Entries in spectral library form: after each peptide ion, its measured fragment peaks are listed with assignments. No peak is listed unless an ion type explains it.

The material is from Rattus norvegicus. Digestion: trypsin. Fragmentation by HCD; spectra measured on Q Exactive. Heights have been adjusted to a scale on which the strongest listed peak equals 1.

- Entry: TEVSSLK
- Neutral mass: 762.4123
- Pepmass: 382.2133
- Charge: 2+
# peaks
147.112  0.26 [y1]
159.113  0.02 [int VS-CO]
169.097  0.02 [int VS-H2O]
173.128  0.07 [int SL-CO]
183.112  0.09 [int SL-H2O]
187.107  0.06 [int VS]
201.123  0.07 [int SL]
203.102  0.95 [a2]
211.106  0.03 [int EV-H2O]
213.086  0.04 [b2-H2O]
229.118  0.03 [int EV]
231.097  0.52 [b2]
256.128  0.21 [int VSS-H2O]
260.196  0.19 [y2]
274.138  0.08 [int VSS]
347.227  0.22 [y3]
434.259  0.54 [y4]
515.316  0.09 [y5-H2O]
533.327  1.00 [y5]
644.359  0.08 [y6-H2O]
662.367  0.31 [y6]
//
How sure: 99%

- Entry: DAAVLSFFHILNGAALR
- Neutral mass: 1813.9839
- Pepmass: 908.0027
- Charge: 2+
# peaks
159.076  0.11 [a2]
175.119  0.14 [y1]
187.071  0.37 [b2]
201.123  0.10 [int LS]
258.108  1.00 [b3]
329.181  0.15 [a4]
357.176  0.44 [b4]
359.237  0.03 [y3]
470.262  0.10 [b5]
482.785  0.07 [y9^2+]
487.297  0.09 [y5]
519.234  0.03 [int SFFH]
539.284  0.05 [b6-H2O]
557.296  0.06 [b6]
601.340  0.18 [y6]
629.853  0.04 [y11^2+]
673.372  0.08 [y12^2+]
673.873  0.09 [y12^2+ isotope]
686.341  0.03 [b7-H2O]
714.426  0.49 [y7]
729.916  0.07 [y13^2+]
730.411  0.09 [y13^2+ isotope]
827.510  0.37 [y8]
960.497  0.03 [a9]
964.569  0.50 [y9]
988.493  0.10 [b9]
1111.636  0.41 [y10]
1258.701  0.27 [y11]
1328.713  0.07 [b12]
1345.737  0.55 [y12]
1346.741  0.57 [y12 isotope]
1458.817  0.35 [y13]
1459.823  0.36 [y13 isotope]
//
How sure: 99%